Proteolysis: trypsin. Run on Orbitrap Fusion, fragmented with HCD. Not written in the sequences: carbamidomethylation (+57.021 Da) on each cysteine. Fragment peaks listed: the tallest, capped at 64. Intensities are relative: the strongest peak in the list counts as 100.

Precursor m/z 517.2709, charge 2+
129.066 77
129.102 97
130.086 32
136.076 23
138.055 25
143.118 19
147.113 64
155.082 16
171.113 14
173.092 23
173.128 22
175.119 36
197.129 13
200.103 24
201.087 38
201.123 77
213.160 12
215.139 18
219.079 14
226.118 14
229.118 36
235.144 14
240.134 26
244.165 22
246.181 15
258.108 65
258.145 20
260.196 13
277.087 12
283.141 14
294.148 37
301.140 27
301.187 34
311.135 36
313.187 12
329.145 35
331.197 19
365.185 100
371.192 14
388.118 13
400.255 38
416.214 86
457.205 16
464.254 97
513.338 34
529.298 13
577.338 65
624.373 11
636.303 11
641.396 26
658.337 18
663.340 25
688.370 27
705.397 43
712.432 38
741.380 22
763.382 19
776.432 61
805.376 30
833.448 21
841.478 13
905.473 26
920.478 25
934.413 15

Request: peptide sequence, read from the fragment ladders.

The precursor ion (m/z 517.2709, charge 2+) has a neutral mass of 1032.527 Da.

y ladder from the C-terminus, baseline water + proton = 19.018:
y1 147.113: +128.095 = K
y2 294.148: +147.035 = M(+15.99)
y3 365.185: +71.037 = A
y4 464.254: +99.069 = V
y5 577.338: +113.084 = L/I
y6 705.397: +128.059 = Q
y7 776.432: +71.035 = A
y8 905.473: +129.041 = E
Delta mass, final y ion to intact peptide (MH+): 128.06 = a gap that could be Q, or A + G

With a proton (1.007) as the starting point, the b ladder from the N-terminus reads:
b? 129.066: +128.059 = a gap that could be Q, or A + G
b? 258.108: +129.042 = E
b? 329.145: +71.037 = A
b? 457.205: +128.060 = Q

These steps get as far as <gap 128.059>EAQLVAM[+15.9949]K, leaving the gaps open. L is written for L/I.

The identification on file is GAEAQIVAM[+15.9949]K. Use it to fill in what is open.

128.059 Da is GA, whose residues add up to 128.059.
Peptide mass: 1032.527 Da (calculated).

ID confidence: very strong
Peak annotations: y3 = 365.19 | y4 = 464.25 | y1-H2O = 129.10 | b2 = 129.07 | b3 = 258.11 | y5 = 577.34 | y1 = 147.11 | y7 = 776.43 | y6 = 705.40 | y7-CH4SO = 712.43 | y4-CH4SO = 400.26 | y2 = 294.15 | b4-H2O = 311.14 | b4 = 329.15 | y3-CH4SO = 301.19 | y5-CH4SO = 513.34 | y1-NH3 = 130.09 | y6-NH3 = 688.37 | y6-CH4SO = 641.40 | y8 = 905.47 | b5 = 457.21 | y8-CH4SO = 841.48 | internal AQI = 313.19
Apparently also in the isolation window: VEM[+15.9949]ELPGDK, 2+, precursor 517.25. Ions: b2 = 229.12 | y4 = 416.21 | y5 = 529.30 | y6 = 658.34 | y7 = 805.38 | y8 = 934.41